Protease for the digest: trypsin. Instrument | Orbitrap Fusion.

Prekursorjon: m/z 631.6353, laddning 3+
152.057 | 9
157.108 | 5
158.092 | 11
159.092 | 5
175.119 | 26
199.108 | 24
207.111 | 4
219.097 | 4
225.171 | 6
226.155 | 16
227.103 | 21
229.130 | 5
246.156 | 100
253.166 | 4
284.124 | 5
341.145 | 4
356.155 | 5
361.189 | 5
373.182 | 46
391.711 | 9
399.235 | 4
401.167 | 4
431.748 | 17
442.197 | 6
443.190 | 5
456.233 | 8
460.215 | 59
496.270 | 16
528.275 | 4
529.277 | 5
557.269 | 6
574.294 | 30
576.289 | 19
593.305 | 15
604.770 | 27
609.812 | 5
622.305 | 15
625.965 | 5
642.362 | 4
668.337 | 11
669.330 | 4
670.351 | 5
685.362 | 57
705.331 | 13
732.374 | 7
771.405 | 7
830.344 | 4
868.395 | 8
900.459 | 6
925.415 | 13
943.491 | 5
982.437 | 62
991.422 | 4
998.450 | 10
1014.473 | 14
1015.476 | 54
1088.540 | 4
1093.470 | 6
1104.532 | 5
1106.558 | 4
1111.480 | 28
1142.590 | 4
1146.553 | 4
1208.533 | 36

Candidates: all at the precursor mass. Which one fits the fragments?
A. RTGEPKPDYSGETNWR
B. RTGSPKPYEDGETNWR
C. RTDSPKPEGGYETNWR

Answer: C
Ion types: b and y; matched: 4 for A, 4 for B and 15 for C.

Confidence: very strong, 99%
Labelled peaks: y1 = 175.119, y4 = 576.289, y5 = 705.331, y6 = 868.395, y7 = 925.415, y8 = 982.437, y9 = 1111.480, y10 = 1208.533, y10(2+) = 604.770, b3 = 373.182, b4 = 460.215, b5 = 557.269, b6 = 685.362, b7(2+) = 391.711, b8(2+) = 456.233, y1-18 = 157.108, y1-17 = 158.092, y9-18 = 1093.470, b3-17 = 356.155, b4-17 = 443.190, b6-17 = 668.337, internal-PE-28 = 199.108, internal-PK = 226.155, internal-PE = 227.103, internal-PEG = 284.124, internal-PEGG = 341.145, internal-TDSP = 401.167, imm. W = 159.092